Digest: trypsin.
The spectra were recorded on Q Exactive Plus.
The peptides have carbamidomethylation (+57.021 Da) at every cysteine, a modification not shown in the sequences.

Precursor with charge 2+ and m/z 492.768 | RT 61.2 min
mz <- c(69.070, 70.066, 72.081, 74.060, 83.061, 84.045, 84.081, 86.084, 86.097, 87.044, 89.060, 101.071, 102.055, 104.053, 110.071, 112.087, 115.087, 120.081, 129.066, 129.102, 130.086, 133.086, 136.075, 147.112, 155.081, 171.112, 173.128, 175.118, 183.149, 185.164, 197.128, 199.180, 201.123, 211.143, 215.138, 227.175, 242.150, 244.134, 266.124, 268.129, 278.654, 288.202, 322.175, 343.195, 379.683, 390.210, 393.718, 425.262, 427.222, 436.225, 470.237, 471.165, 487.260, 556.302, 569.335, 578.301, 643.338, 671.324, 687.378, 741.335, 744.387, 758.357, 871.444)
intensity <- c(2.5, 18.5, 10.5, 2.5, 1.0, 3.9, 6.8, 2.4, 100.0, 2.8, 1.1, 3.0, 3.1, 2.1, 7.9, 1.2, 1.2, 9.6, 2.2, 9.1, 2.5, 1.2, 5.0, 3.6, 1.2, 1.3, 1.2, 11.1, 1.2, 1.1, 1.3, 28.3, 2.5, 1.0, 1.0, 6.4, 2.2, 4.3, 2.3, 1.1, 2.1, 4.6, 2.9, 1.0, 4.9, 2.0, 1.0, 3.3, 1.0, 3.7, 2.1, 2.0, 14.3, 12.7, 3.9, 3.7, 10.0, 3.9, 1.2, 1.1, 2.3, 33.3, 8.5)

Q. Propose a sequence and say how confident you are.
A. ILSDMHLR
Match confidence: confident, 99%

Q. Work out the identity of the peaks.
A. 175.118 (y1 +R), 288.202 (y2 +L), 425.262 (y3 +H), 556.302 (y4 +M), 278.654 (y4 2+), 671.324 (y5 +D), 758.357 (y6 +S), 379.683 (y6 2+), 871.444 (y7 +L), 436.225 (y7 2+), 227.175 (b2 +IL), 741.335 (y6-NH3), 427.222 (y7-H2O 2+), 199.180 (a2), 173.128 (int LS-CO), 201.123 (int LS), 471.165 (int SDMH), 86.097 (immonium L/I), 104.053 (immonium M), 110.071 (immonium H), 112.087 (immonium R-NH3)

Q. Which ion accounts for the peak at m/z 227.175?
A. Peak m/z 227.175 -> b2: the first 2 residues (IL), charge 1+.